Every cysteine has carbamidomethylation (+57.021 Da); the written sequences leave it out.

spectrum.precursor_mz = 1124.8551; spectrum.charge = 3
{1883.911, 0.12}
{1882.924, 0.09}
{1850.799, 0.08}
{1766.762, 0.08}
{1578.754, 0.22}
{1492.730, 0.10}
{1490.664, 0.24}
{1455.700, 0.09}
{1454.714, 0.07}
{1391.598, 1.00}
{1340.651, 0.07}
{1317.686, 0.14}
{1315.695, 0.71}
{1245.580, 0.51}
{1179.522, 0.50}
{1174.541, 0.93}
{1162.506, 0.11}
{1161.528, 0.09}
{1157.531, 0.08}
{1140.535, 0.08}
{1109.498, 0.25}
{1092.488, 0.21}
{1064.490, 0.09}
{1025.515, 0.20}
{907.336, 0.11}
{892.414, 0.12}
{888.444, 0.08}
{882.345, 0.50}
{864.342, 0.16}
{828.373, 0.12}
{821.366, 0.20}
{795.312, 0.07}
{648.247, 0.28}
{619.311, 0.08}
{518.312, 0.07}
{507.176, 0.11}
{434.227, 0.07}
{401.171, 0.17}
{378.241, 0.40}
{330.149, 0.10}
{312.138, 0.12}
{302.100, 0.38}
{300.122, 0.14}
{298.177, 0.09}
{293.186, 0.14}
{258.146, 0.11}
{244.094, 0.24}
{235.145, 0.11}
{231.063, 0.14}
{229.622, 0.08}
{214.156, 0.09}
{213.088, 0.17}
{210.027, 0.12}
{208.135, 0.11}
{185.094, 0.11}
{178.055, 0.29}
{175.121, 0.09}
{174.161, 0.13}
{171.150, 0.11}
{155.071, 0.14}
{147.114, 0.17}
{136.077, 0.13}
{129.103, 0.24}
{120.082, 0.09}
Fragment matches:
147.114 y1 +K
888.444 y8
1025.515 y9 +H
1140.535 y10 +D
1340.651 y12 +TV
1454.714 y13 +N
1882.924 y17
648.247 b5
795.312 b6 +F
882.345 b7 +S
1092.488 b9 +PL
1179.522 b10 +S
1391.598 b12 +PD
1490.664 b13 +V
1174.541 b21 2+
129.103 y1-H2O
258.146 y2-H2O
864.342 b7-H2O
1161.528 b10-H2O
1162.506 b10-NH3
1064.490 a9
185.094 int(SP)
213.088 int(PD)
298.177 int(SPL)
300.122 int(SPD)
312.138 int(PMT-H2O)
330.149 int(PMT)
120.082 F immonium
Sequence: RCSEDFSPLSPDVPMTVNTVDHSHSTTVEK
Confidence: good, 90%
Mods: only the fixed ones
Calculated monoisotopic mass: 3371.5398 Da
Cleavages seen: 13 of 29
Source protein: Zinc finger FYVE domain-containing protein 16 (ZFYVE16, Q7Z3T8)
Residues: 894-923

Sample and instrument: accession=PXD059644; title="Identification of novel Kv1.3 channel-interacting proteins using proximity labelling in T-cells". The analysed material came from Homo sapiens. Sample conditions: strain: Jurkat clone E6-1; material: cells; medium: RPMI-1640 with 10% FBS. Digestion protease: trypsin. Acquisition was done on Q Exactive. These are deconvoluted peaks, so an ion of higher charge, the precursor included, can appear at its 1+ m/z.